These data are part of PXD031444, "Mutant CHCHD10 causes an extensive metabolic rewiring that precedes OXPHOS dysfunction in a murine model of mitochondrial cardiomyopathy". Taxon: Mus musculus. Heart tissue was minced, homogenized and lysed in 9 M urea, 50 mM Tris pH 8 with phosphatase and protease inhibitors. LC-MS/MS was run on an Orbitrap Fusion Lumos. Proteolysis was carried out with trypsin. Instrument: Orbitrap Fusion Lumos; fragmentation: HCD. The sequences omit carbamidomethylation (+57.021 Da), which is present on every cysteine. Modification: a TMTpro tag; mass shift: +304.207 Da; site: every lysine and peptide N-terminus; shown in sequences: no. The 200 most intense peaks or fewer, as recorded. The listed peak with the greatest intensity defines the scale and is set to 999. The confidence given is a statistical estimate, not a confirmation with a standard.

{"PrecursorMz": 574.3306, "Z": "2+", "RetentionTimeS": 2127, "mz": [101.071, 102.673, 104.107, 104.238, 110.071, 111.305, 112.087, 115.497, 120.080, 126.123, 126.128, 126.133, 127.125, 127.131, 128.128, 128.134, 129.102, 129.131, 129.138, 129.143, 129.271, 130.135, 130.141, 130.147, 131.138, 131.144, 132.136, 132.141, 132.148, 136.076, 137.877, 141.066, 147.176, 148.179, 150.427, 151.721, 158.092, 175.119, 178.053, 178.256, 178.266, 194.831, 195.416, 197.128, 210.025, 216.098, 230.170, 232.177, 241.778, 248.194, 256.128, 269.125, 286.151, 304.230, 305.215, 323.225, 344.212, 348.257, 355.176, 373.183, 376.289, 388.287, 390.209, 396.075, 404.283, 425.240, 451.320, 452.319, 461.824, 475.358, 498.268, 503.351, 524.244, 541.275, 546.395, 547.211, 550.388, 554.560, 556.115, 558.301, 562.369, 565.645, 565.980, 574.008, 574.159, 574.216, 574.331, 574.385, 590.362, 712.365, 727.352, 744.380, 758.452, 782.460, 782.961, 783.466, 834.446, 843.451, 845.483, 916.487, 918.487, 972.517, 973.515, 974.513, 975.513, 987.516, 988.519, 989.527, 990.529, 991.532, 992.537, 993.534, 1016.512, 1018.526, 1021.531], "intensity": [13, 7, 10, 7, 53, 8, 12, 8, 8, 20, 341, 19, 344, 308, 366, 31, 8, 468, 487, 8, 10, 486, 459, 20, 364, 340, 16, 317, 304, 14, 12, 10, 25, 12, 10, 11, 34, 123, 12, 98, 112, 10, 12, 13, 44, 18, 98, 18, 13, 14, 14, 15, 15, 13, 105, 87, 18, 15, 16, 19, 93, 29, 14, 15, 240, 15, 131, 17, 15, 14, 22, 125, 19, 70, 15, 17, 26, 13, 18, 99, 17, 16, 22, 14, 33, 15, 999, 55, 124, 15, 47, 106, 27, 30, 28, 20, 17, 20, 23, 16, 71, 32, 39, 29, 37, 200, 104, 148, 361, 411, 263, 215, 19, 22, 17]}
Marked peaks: immonium Q (101.071), immonium R-NH3 (112.087), reporter (126.123), reporter (126.128), reporter (126.133), reporter (127.125), reporter (127.131), reporter (128.128), reporter (128.134), reporter (129.131), reporter (129.138), reporter (129.143), reporter (130.135), reporter (130.141), reporter (130.147), reporter (131.138), reporter (131.144), reporter (132.136), reporter (132.141), reporter (132.148), y1-NH3 (158.092), y1 (175.119), PAS internal (256.128), y2-NH3 (286.151), intact tag (305.215), WPA internal (355.176), y3-NH3 (373.183), a1 (376.289), y3 (390.209), b1 (404.283), y5-NH3 (541.275), y5 (558.301), a2 (562.369), precursor²⁺ (574.331), b2 (590.362), y6-NH3 (727.352), y6 (744.380), b4 (758.452), b5 (845.483)
Shortlist:
- VWPASQR - 98%
Theoretical neutral mass: 1146.6470 Da | Precursor mass error: -0.3 ppm | Matched intensity: 66% | Source protein: Ceramide transfer protein (Cert1, Q9EQG9) | Protein positions: 498-504 | Protein's organism: Mus musculus